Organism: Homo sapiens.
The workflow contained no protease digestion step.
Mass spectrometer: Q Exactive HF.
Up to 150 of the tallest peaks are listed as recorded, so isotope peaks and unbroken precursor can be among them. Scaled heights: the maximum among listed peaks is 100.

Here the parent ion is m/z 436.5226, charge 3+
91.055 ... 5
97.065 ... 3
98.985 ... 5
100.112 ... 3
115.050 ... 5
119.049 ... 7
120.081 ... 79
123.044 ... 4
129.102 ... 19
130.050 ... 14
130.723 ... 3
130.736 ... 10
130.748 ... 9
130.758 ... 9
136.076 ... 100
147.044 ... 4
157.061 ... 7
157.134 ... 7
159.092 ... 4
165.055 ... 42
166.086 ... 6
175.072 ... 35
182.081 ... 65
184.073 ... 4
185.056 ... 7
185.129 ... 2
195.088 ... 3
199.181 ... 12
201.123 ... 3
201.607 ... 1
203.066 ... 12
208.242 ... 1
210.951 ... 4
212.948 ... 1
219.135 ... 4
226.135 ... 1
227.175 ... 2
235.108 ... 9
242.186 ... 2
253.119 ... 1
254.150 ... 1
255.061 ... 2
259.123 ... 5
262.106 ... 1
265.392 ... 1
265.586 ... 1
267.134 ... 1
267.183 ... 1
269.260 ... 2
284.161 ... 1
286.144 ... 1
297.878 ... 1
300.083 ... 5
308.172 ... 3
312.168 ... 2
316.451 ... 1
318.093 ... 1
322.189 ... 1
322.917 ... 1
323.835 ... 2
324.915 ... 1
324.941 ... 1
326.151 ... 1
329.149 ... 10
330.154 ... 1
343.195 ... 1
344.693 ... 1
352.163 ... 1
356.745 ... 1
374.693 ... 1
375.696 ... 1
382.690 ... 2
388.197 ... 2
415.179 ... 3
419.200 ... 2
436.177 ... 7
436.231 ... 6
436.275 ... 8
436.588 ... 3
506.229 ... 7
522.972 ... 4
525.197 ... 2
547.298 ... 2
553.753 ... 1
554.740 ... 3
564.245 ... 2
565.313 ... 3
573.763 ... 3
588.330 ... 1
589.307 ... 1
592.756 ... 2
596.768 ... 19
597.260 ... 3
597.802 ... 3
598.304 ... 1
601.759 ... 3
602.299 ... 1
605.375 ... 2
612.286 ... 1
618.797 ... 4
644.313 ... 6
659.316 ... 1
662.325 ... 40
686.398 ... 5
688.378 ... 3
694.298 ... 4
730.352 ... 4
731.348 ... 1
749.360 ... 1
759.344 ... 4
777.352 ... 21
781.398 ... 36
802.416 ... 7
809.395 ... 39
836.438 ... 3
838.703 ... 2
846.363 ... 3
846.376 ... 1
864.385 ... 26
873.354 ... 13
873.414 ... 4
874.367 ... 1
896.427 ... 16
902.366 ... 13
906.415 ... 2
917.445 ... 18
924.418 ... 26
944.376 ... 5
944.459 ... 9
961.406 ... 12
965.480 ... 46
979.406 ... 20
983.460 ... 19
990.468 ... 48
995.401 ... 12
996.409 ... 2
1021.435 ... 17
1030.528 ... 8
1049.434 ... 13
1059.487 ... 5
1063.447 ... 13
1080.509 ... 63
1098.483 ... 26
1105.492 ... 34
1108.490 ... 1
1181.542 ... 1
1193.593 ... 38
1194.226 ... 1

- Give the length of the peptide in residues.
  The peptide has 10 residues.

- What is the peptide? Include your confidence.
  1. DSDFRKDDFY	0.99

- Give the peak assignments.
  136.08 is immonium Y; 120.08 is immonium F; 182.08 is y1; 990.47 is y7; 175.07 is a2; 1105.49 is y8; 864.39 is b7; 979.41 is b8; 596.77 is y9^2+; 961.41 is b8-H2O; 203.07 is b2; 329.15 is y2; 185.06 is b2-H2O; 300.08 is b3-H2O; 554.74 is b9-H2O^2+; 547.30 is DFRK internal; 318.09 is b3; 846.38 is b7-H2O; 749.36 is b6; 330.15 is y2 isotope

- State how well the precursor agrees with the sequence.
  Calculation gives m/z 436.5228, hence an error of -0.5 ppm.